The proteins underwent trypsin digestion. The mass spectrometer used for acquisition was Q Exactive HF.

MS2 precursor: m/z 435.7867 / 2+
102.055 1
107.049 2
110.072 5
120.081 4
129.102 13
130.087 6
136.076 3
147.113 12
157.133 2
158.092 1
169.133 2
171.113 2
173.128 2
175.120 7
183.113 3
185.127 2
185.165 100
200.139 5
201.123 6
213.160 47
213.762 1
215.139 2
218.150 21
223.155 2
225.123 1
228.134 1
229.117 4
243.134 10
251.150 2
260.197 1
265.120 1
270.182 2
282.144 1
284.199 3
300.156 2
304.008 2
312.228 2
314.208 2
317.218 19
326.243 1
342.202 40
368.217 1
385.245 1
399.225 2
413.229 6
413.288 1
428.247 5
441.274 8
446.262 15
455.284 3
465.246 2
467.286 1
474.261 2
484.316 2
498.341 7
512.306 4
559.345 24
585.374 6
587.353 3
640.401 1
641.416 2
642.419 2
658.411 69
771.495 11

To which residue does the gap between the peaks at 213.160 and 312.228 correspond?
The difference is 99.068, which corresponds to valine (V), residue mass 99.068.

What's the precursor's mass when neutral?
Subtract 1.00728 from the m/z and multiply the result by 2: 869.559 Da.

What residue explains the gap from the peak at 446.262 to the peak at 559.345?
The residue mass of leucine or isoleucine (L/I) is 113.084, which matches the gap of 113.083.

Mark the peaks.
147.11: y1
218.15: y2
317.22: y3
446.26: y4
559.35: y5
658.41: y6
771.50: y7
213.16: b2
312.23: b3
129.10: y1-H2O
130.09: y1-NH3
200.14: y2-H2O
201.12: y2-NH3
428.25: y4-H2O
640.40: y6-H2O
185.17: a2
171.11: internal VA
215.14: internal LE-CO
225.12: internal LE-H2O
229.12: internal EV
243.13: internal LE
282.14: internal EVA-H2O
300.16: internal EVA
326.24: internal IVL
342.20: internal VLE
441.27: internal VLEV
455.28: internal IVLE
102.06: immonium E

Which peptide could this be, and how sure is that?
1. VIVLEVAK: confident

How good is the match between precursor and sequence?
Calculated m/z 435.7866 implies an error of +0.3 ppm.

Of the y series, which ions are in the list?
y1, y2, y3, y4, y5, y6 and y7.

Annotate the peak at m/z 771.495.
The peak at m/z 771.495 is assigned to y7, which represents the last 7 residues (IVLEVAK), charge 1+.

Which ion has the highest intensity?
That's a2 at m/z 185.165, in other words the first 2 residues (VI), charge 1+, minus CO.